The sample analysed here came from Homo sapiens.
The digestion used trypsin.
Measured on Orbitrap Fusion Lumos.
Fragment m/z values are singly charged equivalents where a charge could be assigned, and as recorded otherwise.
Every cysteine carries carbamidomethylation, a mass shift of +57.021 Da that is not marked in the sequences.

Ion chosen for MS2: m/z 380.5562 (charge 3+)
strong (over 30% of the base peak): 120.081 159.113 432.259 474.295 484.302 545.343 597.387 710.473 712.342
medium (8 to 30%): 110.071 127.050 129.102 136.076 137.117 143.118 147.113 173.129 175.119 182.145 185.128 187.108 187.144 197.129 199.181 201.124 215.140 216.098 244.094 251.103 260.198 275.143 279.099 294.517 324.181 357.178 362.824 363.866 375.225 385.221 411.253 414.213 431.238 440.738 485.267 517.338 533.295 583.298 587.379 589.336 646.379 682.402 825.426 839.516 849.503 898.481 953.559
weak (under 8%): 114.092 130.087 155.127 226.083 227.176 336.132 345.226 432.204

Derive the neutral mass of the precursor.
First m/z − 1.00728, then × 3: 1138.647 Da.

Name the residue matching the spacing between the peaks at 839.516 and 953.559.
Gap: 114.043 | Match: asparagine (N) | Residue mass: 114.043

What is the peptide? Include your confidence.
1. SVNELIYK[Label:13C(6)15N(2)]R[Label:13C(6)15N(4)], near certain

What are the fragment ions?
immonium Y 136.076, a2 159.113, y1 185.128, b2 187.108, NEL internal 357.178, y6-H2O 2+ 411.253, y3 484.302, y4 597.387, y5 710.473, y6 839.516, y7 953.559

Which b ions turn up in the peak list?
b2.

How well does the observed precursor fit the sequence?
Calc. m/z 380.5561, error +0.2 ppm.